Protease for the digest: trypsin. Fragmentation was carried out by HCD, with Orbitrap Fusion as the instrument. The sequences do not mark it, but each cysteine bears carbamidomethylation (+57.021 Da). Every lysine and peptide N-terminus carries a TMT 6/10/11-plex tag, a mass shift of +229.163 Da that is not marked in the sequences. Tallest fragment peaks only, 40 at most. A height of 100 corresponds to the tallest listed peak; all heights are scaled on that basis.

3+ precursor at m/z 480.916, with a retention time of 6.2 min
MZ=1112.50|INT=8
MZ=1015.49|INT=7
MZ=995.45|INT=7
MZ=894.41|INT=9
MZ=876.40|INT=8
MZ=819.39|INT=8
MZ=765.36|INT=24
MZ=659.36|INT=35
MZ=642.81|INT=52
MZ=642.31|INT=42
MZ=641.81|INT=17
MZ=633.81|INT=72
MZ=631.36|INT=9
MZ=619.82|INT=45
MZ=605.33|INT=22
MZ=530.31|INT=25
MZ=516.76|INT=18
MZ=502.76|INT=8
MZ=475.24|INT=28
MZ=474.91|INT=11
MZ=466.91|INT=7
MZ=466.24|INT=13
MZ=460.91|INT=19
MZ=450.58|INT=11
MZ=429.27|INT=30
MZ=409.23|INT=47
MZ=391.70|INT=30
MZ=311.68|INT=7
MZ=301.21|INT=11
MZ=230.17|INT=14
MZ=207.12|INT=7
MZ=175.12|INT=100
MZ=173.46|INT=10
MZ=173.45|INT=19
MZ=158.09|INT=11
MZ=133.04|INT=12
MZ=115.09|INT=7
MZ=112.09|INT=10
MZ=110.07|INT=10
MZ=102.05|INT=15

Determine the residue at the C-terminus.
Arginine, R.

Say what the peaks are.
y1 +R (175.12), y3 +PH (409.23), y5++ +GR (311.68), y6++ +C (391.70), b1 +A (301.21), b2 +Q (429.27), b3 +T (530.31), b4 +E (659.36), b5 +C (819.39), b7++ +GR (516.76), b9++ +PH (633.81), y1-NH3 (158.09), y5-NH3 (605.33), y6-NH3 (765.36), y7-NH3 (894.41), y8-NH3 (995.45), b7-NH3 (1015.49), a4 (631.36), parent-H2O+++ (474.91), parent-NH3+++ (475.24), imm E (102.05), imm H (110.07), imm R-NH3 (112.09), imm C(cam) (133.04), whole tag (230.17)

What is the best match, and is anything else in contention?
AQTECGRPHR
ID confidence: 0.99